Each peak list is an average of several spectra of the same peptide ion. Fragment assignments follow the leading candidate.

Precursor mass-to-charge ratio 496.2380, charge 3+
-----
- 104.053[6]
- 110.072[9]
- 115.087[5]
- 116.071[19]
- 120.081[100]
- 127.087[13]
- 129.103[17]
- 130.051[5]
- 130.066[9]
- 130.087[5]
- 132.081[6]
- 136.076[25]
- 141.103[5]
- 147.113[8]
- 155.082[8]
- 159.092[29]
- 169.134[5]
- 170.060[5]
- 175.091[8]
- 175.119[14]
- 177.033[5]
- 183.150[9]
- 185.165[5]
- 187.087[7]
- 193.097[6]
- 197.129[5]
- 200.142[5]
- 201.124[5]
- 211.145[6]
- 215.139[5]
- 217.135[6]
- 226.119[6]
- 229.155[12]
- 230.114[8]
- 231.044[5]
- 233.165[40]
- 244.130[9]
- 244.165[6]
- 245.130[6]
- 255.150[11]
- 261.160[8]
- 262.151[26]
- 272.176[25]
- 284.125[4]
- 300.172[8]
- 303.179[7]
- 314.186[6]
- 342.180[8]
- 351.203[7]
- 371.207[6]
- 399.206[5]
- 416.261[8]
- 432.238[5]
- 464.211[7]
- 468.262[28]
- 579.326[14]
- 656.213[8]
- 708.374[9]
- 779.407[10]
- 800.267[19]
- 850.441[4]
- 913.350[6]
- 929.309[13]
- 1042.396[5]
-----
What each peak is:
* 175.119 = y1 +R
* 303.179 = y2 +Q
* 416.261 = y3 +L
* 579.326 = y4 +Y
* 708.374 = y5 +E
* 779.407 = y6 +A
* 850.441 = y7 +A
* 175.091 = a2
* 104.053 = immonium M
* 136.076 = immonium Y
Leading candidate: AMGVDYAAEYLQR (strong, 90%)
Modified residues: none
Chemical formula: C65H99N17O21S
Calculated monoisotopic mass: 1485.6922 Da
Cleavages seen: 7 of 12
From protein: Penicillin-binding protein 1A (mrcA, P02918)
Residues whose order the peaks leave open: A1-Y6

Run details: Sampled organism(s): Escherichia coli. Fragmentation: HCD.